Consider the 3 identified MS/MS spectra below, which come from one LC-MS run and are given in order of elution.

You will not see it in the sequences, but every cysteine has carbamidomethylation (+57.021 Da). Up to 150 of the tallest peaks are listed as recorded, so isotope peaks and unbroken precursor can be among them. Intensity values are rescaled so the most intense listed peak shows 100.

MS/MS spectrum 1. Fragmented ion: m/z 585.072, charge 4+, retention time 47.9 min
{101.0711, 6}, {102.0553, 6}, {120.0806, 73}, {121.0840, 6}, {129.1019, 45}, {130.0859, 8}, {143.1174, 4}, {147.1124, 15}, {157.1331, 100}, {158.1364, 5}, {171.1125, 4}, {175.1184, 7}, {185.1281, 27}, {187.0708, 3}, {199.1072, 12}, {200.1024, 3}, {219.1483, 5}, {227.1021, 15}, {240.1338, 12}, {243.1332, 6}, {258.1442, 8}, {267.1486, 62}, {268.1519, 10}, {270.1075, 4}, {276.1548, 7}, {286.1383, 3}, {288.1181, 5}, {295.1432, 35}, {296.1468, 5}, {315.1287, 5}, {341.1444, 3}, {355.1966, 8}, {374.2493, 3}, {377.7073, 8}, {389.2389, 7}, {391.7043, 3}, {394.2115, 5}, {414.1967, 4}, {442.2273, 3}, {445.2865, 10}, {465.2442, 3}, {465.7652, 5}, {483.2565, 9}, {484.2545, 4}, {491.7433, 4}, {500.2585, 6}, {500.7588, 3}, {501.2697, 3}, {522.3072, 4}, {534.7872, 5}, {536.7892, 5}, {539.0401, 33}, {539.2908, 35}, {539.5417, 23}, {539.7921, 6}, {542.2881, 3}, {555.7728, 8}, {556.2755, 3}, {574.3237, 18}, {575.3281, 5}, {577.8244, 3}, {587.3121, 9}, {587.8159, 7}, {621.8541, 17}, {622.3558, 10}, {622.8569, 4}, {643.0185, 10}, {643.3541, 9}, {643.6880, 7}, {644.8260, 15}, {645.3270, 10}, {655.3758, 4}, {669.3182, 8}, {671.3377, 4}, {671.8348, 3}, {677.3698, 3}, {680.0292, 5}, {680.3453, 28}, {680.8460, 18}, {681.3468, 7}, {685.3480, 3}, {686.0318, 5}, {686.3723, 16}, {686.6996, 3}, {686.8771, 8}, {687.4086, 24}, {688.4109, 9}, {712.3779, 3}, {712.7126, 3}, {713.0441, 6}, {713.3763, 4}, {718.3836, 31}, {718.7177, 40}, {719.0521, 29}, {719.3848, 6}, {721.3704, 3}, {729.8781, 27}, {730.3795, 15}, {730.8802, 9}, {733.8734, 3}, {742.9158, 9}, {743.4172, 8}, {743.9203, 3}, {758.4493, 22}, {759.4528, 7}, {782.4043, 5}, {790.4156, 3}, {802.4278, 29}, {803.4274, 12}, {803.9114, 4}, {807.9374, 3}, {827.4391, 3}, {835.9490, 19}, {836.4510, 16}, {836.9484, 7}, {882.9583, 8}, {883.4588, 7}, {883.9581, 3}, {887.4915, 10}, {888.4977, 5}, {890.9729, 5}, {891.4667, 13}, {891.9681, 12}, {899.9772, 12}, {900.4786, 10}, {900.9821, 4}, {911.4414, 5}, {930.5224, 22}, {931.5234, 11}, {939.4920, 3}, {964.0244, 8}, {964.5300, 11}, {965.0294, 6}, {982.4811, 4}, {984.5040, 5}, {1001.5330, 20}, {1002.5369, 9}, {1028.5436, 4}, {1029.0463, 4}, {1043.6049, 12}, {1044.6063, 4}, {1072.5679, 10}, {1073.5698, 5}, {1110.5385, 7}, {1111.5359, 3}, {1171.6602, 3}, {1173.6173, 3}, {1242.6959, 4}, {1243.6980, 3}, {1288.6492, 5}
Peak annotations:
| m/z | ion |
|---|---|
| 157.1331 | a2 |
| 129.1019 | y1-H2O |
| 718.7177 | y19+++ isotope |
| 539.2908 | y19++++ isotope |
| 539.0401 | y19++++ |
| 718.3836 | y19+++ |
| 802.4278 | y7 |
| 719.0521 | y19+++ 2nd isotope |
| 185.1281 | b2 |
| 539.5417 | y19++++ 2nd isotope |
| 930.5224 | y8 |
| 835.9490 | y15++ |
| 621.8541 | y11++ |
| 836.4510 | y15++ isotope |
| 686.3723 | y12++ |
| 147.1124 | y1 |
| 227.1021 | internal PE |
| 891.4667 | y16-NH3++ |
| 803.4274 | y7 isotope |
| 199.1072 | internal PE-CO |
| 899.9772 | y16++ |
| 1043.6049 | y9 |
| 891.9681 | y16-NH3++ isotope |
| 964.5300 | y17++ isotope |
| 931.5234 | y8 isotope |
| 622.3558 | y11++ isotope |
| 643.0185 | y17+++ |
| 900.4786 | y16++ isotope |
| 483.2565 | internal PEKQ |
| 643.3541 | y17+++ isotope |
| 742.9158 | y13++ |
| 964.0244 | y17++ |
| 355.1966 | internal PEK |
| 258.1442 | y2-H2O |
| 669.3182 | internal PEKQGE |
| 743.4172 | y13++ isotope |
| 686.8771 | y12++ isotope |
| 130.0859 | y1-NH3 |
| 276.1548 | y2 |
| 836.9484 | y15++ 2nd isotope |
| 643.6880 | y17+++ 2nd isotope |
| 389.2389 | y3 |
| 539.7921 | y19++++ 3rd isotope |
| 101.0711 | immonium Q |
| 719.3848 | y19+++ 3rd isotope |
| 102.0553 | immonium E |
| 243.1332 | internal EI |
| 965.0294 | y17++ 2nd isotope |
| 465.7652 | y8++ |
| 890.9729 | y16-H2O++ |
| 158.1364 | a2 isotope |
| 686.0318 | y18+++ |
| 315.1287 | internal QGE |
| 1044.6063 | y9 isotope |
| 171.1125 | internal LG |
| 900.9821 | y16++ 2nd isotope |
| 622.8569 | y11++ 2nd isotope |
| 1029.0463 | y18++ isotope |
| 143.1174 | internal LG-CO |
| 1242.6959 | y11 |
| 414.1967 | internal DLGQ |
| 1028.5436 | y18++ |
| 522.3072 | y9++ |
| 743.9203 | y13++ 2nd isotope |
| 200.1024 | internal AQ |
| 1243.6980 | y11 isotope |
| 677.3698 | y12-H2O++ |
| 442.2273 | internal IEAQ |
| 187.0708 | internal GE |
| 827.4391 | y15-NH3++ |
| 577.8244 | y10-NH3++ |
| 1171.6602 | y10 |
| 286.1383 | internal DLG |
Candidates:
1. ALPEKQGEIEAQIKDLGQLEK (confidence 99%)
Theoretical neutral mass: 2336.2587 Da
Further peaks fit a co-eluting peptide: FFVADTANEALEAAKR (3+, m/z 584.97): y1 175.1184, b2 295.1432, y3 374.2493, b3 394.2115, y4 445.2865, y6 687.4086, y7 758.4493, y8 887.4915, y9 1001.5330, y10 1072.5679, y11 1173.6173, y12 1288.6492

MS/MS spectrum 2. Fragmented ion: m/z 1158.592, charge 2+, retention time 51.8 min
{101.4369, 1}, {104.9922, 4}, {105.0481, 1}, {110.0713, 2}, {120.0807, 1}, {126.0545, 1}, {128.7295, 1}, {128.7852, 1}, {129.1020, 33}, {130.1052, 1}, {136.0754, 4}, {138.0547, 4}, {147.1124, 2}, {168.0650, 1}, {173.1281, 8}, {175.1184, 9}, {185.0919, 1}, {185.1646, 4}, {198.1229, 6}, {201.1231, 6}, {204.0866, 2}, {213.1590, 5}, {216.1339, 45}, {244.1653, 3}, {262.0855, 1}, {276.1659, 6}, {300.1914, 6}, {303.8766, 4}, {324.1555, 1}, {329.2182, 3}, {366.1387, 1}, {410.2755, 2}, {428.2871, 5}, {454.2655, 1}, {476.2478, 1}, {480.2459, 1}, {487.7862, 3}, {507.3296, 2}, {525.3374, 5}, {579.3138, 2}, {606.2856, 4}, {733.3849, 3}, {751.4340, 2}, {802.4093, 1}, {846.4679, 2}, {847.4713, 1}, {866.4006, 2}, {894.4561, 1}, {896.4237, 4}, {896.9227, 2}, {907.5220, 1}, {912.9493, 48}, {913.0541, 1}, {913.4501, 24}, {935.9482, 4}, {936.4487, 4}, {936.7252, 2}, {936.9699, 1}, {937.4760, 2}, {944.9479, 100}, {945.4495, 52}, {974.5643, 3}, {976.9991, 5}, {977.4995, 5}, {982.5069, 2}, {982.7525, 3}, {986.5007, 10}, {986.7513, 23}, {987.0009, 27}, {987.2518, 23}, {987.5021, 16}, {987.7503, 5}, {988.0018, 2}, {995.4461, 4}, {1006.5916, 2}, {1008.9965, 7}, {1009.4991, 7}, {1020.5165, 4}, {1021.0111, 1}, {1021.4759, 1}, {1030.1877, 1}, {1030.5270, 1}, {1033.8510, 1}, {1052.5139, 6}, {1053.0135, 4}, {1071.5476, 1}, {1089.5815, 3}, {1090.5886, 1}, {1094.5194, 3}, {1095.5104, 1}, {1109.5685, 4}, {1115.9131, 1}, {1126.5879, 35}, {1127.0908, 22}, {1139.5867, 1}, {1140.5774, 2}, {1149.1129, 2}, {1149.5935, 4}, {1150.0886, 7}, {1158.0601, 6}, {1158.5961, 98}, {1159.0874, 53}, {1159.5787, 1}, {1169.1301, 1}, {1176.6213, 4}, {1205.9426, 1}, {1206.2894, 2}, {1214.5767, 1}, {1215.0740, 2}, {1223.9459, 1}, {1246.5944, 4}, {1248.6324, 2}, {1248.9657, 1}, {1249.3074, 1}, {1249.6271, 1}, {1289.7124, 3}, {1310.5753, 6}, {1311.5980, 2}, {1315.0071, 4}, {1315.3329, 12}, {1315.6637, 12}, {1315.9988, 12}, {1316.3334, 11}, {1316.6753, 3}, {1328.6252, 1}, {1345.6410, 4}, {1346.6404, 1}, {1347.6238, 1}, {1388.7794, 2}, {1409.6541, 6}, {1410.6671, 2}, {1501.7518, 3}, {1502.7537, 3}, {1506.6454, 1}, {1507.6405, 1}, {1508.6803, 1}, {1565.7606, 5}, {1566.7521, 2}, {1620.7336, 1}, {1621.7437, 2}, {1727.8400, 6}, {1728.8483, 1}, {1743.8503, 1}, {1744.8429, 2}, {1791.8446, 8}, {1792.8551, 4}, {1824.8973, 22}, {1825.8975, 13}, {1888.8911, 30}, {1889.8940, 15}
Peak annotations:
| m/z | ion |
|---|---|
| 944.9479 | y17++ |
| 1158.5961 | precursor++ |
| 945.4495 | y17++ isotope |
| 912.9493 | y17-CH4SO++ |
| 1126.5879 | precursor-CH4SO++ |
| 1888.8911 | y17 |
| 913.4501 | y17-CH4SO++ isotope |
| 1824.8973 | y17-CH4SO |
| 1127.0908 | precursor-CH4SO++ isotope |
| 1889.8940 | y17 isotope |
| 1825.8975 | y17-CH4SO isotope |
| 175.1184 | y1 |
| 1791.8446 | y16 |
| 1008.9965 | y18++ |
| 1009.4991 | y18++ isotope |
| 1150.0886 | precursor-NH3++ |
| 1052.5139 | y19++ |
| 1727.8400 | y16-CH4SO |
| 300.1914 | b3 |
| 1310.5753 | y11 |
| 1409.6541 | y12 |
| 213.1590 | b2 |
| 525.3374 | b5 |
| 977.4995 | y18-CH4SO++ isotope |
| 1565.7606 | y14 |
| 976.9991 | y18-CH4SO++ |
| 428.2871 | b4 |
| 606.2856 | y5 |
| 185.1646 | a2 |
| 935.9482 | y17-H2O++ |
| 1053.0135 | y19++ isotope |
| 1246.5944 | y11-CH4SO |
| 1149.5935 | precursor-H2O++ |
| 1792.8551 | y16 isotope |
| 1020.5165 | y19-CH4SO++ |
| 995.4461 | y8 |
| 896.4237 | y16++ |
| 936.4487 | y17-H2O++ isotope |
| 1094.5194 | y9 |
| 329.2182 | internal LSK |
| 1502.7537 | y14-CH4SO isotope |
| 1501.7518 | y14-CH4SO |
| 579.3138 | internal PPEGVV |
| 410.2755 | b4-H2O |
| 751.4340 | b7 |
| 1566.7521 | y14 isotope |
| 1410.6671 | y12 isotope |
| 1006.5916 | b10 |
| 866.4006 | y7 |
| 507.3296 | b5-H2O |
| 896.9227 | y16++ isotope |
| 480.2459 | internal PPEGV |
| 324.1555 | internal PPE |
| 802.4093 | y7-CH4SO |
| 907.5220 | b9 |
| 1021.0111 | y19-CH4SO++ isotope |
| 1728.8483 | y16-CH4SO isotope |
Candidates:
1. VLSKPPEGVVSEVEM(+15.99)LSSQER (confidence 99%)
Theoretical neutral mass: 2315.1679 Da

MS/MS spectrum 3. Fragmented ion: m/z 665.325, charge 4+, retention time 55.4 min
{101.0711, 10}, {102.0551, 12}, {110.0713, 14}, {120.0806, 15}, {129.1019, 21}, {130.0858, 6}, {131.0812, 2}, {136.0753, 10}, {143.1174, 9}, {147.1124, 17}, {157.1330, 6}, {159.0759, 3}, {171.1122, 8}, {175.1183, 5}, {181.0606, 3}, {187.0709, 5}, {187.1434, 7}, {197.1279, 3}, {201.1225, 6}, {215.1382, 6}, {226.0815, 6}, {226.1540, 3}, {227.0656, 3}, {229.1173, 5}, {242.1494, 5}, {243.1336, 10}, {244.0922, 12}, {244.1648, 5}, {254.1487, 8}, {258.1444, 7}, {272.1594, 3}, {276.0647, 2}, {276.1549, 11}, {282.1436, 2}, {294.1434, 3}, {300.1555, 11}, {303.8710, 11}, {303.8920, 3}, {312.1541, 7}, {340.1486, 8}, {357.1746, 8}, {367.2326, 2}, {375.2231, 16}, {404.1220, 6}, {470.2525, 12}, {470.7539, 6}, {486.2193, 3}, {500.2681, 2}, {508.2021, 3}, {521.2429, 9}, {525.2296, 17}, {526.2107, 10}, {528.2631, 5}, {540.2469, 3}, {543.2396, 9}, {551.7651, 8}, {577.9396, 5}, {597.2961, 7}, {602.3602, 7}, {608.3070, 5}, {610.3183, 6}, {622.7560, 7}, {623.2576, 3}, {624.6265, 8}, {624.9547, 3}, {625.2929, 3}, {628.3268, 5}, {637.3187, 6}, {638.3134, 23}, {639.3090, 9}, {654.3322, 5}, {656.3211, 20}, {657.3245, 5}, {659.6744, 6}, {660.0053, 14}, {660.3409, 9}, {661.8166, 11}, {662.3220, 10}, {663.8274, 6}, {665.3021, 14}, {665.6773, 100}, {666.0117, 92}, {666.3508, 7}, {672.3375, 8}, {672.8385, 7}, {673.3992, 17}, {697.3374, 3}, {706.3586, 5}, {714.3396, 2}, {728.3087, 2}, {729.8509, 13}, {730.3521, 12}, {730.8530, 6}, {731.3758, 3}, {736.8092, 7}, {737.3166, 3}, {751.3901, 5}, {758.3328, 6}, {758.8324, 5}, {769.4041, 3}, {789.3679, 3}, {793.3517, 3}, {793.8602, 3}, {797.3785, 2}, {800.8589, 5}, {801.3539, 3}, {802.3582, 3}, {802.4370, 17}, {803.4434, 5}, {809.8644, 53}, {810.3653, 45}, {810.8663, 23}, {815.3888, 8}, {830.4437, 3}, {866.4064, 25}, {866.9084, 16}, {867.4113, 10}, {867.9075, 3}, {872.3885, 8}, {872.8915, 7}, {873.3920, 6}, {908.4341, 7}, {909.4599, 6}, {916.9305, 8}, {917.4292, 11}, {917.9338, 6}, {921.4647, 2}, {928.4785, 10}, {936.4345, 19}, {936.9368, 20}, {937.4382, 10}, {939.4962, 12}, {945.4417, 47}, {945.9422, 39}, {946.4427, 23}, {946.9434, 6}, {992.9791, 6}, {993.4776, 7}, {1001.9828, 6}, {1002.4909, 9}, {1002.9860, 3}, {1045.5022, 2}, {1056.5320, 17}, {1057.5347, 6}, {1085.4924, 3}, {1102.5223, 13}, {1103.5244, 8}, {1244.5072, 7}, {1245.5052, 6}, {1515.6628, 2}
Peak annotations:
| m/z | ion |
|---|---|
| 809.8644 | y13++ |
| 945.4417 | y16++ |
| 810.3653 | y13++ isotope |
| 945.9422 | y16++ isotope |
| 866.4064 | y14++ |
| 810.8663 | y13++ 2nd isotope |
| 638.3134 | b6-H2O |
| 946.4427 | y16++ 2nd isotope |
| 129.1019 | y1-H2O |
| 936.9368 | y16-H2O++ isotope |
| 656.3211 | b6 |
| 936.4345 | y16-H2O++ |
| 147.1124 | y1 |
| 525.2296 | b5-H2O |
| 375.2231 | y3 |
| 866.9084 | y14++ isotope |
| 120.0806 | immonium F |
| 110.0713 | immonium H |
| 729.8509 | y12++ |
| 1102.5223 | y9 |
| 730.3521 | y12++ isotope |
| 102.0551 | immonium E |
| 244.0922 | b2 |
| 276.1549 | y2 |
| 300.1555 | internal LEG |
| 917.4292 | y15++ isotope |
| 937.4382 | y16-H2O++ 2nd isotope |
| 101.0711 | a1 |
| 867.4113 | y14++ 2nd isotope |
| 243.1336 | internal LE |
| 526.2107 | b5-NH3 |
| 543.2396 | b5 |
| 143.1174 | internal GL-CO |
| 1002.4909 | y17++ isotope |
| 254.1487 | internal IGT-H2O |
| 672.3375 | y11++ |
| 357.1746 | b3 |
| 916.9305 | y15++ |
| 171.1122 | internal GL |
| 551.7651 | y9++ |
| 340.1486 | b3-NH3 |
| 1103.5244 | y9 isotope |
| 258.1444 | y2-H2O |
| 672.8385 | y11++ isotope |
| 187.1434 | internal TL-CO |
| 993.4776 | y17-H2O++ isotope |
| 130.0858 | y1-NH3 |
| 946.9434 | y16++ 3rd isotope |
| 215.1382 | internal TL |
| 404.1220 | internal CDQ |
| 226.0815 | b2-H2O |
| 992.9791 | y17-H2O++ |
| 201.1225 | internal DL-CO |
| 637.3187 | y5 |
| 730.8530 | y12++ 2nd isotope |
| 917.9338 | y15++ 2nd isotope |
| 1001.9828 | y17++ |
| 909.4599 | b9-H2O |
| 657.3245 | b6 isotope |
| 628.3268 | a6 |
| 229.1173 | internal DL |
| 751.3901 | b7-H2O |
| 800.8589 | y13-H2O++ |
| 608.3070 | y10++ |
| 187.0709 | internal EG |
| 577.9396 | y14+++ |
| 242.1494 | internal QI |
| 197.1279 | internal TL-H2O |
| 1002.9860 | y17++ 2nd isotope |
| 486.2193 | b4 |
| 159.0759 | internal GT |
| 801.3539 | y13-H2O++ isotope |
| 540.2469 | y13+++ |
| 1085.4924 | y9-NH3 |
| 867.9075 | y14++ 3rd isotope |
| 769.4041 | b7 |
| 227.0656 | b2-NH3 |
| 272.1594 | internal IGT |
| 131.0812 | internal GT-CO |
| 1045.5022 | y8 |
| 276.0647 | internal CD |
| 282.1436 | internal LEG-H2O |
Candidates:
1. QDLEGLIGTLCDQIGHRDFDVEK (confidence 99%)
Theoretical neutral mass: 2657.2755 Da

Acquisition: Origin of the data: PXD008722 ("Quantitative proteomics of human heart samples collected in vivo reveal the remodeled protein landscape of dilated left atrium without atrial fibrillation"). The biological source of the sample is Homo sapiens. The proteins had been digested by trypsin. Fragment spectra were generated by HCD and measured on Q Exactive.